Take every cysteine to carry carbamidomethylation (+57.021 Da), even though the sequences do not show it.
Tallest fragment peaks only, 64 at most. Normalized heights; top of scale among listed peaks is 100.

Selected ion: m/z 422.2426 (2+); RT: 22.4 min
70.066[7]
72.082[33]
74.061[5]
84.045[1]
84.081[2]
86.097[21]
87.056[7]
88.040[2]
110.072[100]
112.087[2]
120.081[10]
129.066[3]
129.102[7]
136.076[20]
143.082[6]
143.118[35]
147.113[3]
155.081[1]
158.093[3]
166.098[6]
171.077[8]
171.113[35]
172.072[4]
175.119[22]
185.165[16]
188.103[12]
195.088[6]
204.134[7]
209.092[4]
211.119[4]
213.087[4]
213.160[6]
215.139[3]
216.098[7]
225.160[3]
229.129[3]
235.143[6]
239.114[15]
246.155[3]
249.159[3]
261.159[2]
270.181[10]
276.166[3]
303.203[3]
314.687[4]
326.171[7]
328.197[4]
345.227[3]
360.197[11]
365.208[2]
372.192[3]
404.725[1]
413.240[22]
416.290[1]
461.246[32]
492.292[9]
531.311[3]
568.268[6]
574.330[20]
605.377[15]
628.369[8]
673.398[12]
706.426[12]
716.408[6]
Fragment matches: 175.119 (y1 +R), 246.155 (y2 +A), 345.227 (y3 +V), 492.292 (y4 +F), 605.377 (y5 +L), 706.426 (y6 +T), 239.114 (b2 +HT), 158.093 (y1-17), 229.129 (y2-17), 328.197 (y3-17), 211.119 (a2), 413.240 (prec-18^2), 143.118 (internal VA-28), 171.113 (internal VA), 215.139 (internal TL), 261.159 (internal LF), 72.082 (imm V), 74.061 (imm T), 86.097 (imm L/I), 110.072 (imm H), 112.087 (imm R-17), 120.081 (imm F)
Best hit: HTLFVAR
Conf.: good, 90%
Calculated mass: 842.4763 Da
Matched intensity: 56%
Bonds covered: 6 of 6
From protein: Glycerol-3-phosphate dehydrogenase (FRAAL1569, Q0RQF1)
Location: 192-198
Residues the ladder does not order: none

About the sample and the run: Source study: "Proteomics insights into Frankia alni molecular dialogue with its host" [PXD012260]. Source species: Frankia alni ACN14a. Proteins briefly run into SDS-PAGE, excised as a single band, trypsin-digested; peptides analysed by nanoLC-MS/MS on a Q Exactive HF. Recorded for this sample: strain: ACN14a. Proteins were digested with trypsin.